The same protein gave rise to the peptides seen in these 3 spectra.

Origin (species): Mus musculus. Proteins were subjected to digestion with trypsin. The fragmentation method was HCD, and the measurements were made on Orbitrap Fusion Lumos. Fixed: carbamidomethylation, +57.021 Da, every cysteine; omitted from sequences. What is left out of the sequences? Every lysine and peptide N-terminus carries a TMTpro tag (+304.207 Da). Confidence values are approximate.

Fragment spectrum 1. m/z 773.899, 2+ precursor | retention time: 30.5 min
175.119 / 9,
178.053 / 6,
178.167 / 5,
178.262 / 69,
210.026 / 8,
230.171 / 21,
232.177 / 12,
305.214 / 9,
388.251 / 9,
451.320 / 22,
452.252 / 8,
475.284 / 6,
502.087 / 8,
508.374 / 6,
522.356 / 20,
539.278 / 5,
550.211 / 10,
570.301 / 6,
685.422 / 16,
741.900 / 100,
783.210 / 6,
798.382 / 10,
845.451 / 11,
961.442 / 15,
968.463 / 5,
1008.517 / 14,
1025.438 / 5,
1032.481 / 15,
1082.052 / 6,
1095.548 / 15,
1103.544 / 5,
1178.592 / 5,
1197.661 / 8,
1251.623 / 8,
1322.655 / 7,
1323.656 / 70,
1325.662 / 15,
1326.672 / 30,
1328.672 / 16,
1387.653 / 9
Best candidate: M[+15.9949]SYCYAK (prob. 0.99)
Peak assignments:
741.900	prec-CH4SO 2+
451.320	y1
522.356	y2
685.422	y3
1095.548	y6
961.442	b5-CH4SO
1032.481	b6-CH4SO
1008.517	y5
845.451	y4
798.382	b4-CH4SO
305.214	whole tag
452.252	b1
475.284	b2-CH4SO
539.278	b2
1025.438	b5

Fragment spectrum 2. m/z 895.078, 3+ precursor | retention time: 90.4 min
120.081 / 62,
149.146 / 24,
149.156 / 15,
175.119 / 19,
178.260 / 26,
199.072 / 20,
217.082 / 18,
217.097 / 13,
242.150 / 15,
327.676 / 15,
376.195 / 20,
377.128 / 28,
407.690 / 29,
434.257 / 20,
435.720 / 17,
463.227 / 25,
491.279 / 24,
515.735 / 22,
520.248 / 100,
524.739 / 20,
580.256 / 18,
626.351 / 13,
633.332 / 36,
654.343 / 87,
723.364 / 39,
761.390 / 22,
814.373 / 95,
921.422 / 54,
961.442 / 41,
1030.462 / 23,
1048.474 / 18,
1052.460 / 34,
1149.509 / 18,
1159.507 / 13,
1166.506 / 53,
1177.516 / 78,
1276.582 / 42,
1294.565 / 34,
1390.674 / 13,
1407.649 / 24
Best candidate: EGYCFSEVLQNMCQIGSSNR (prob. 0.99)
Peak assignments:
520.248	y5
814.373	b4
654.343	b3
1177.516	b7
120.081	imm(F)
921.422	y8
1166.506	y10
1276.582	b8
961.442	b5
633.332	y6
1294.565	y11
1052.460	y9
463.227	y4
1407.649	y12
491.279	b2
1030.462	b6-H2O
761.390	y7
434.257	b1
376.195	y3
199.072	int. SE-H2O
175.119	y1
1048.474	b6
217.082	int. SE
242.150	int. LQ
1159.507	b7-H2O
626.351	a3

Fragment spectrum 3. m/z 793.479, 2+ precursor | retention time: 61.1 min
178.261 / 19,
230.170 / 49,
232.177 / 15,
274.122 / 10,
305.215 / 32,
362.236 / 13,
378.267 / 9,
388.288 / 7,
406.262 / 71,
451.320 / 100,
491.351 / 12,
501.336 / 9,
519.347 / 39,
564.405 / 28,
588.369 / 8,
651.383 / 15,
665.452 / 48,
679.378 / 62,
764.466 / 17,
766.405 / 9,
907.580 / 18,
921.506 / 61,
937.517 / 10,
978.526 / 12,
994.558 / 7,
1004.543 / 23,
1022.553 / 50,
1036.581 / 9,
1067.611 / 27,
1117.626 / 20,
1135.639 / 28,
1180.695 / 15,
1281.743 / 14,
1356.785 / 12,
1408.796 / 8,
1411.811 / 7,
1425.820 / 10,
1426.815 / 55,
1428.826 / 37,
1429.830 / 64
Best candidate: TICIETIK (prob. 0.99)
Peak assignments:
451.320	y1
406.262	b1
679.378	b3
921.506	b5
1022.553	b6
665.452	y3
519.347	b2
305.215	whole tag
1135.639	b7
564.405	y2
1067.611	y6
1004.543	b6-H2O
1117.626	b7-H2O
907.580	y5
651.383	a3
1180.695	y7
491.351	a2
274.122	int. IC
378.267	a1
501.336	b2-H2O
994.558	a6

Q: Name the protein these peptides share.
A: Fibrillin-1 (Fbn1, Q61554).